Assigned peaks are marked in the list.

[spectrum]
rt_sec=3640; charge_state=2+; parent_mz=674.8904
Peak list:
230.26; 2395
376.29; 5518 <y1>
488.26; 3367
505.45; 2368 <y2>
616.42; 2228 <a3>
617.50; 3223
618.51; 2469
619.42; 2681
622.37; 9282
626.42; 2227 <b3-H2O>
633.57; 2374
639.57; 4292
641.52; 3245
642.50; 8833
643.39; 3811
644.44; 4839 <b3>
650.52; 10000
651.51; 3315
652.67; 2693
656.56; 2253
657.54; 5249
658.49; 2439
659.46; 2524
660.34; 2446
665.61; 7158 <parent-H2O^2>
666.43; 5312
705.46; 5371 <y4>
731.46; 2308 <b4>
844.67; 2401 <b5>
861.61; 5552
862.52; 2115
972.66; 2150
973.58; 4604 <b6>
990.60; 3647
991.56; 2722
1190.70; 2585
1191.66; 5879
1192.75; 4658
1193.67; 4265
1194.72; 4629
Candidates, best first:
  (tmt)-REESLEK(tmt) (prob. 50%)
  (tmt)-DAVESIEK(tmt) (prob. 10%)
More than one sequence is compatible with the scan.
Observed mass: 1347.766 Da

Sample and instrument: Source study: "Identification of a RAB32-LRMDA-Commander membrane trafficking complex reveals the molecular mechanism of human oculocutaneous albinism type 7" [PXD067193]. Derived from Homo sapiens. Experimental condition: material: GFP-trap pulldown from cultured cells; treatment: GFP-trap pull-down; method: TMT 10plex, high-pH fractionated, SPS-MS3, Proteome Discoverer result file. Proteolysis was carried out with trypsin. Which fragmentation method? CID. Low-resolution MS/MS; allow 0.5 m/z on fragment masses.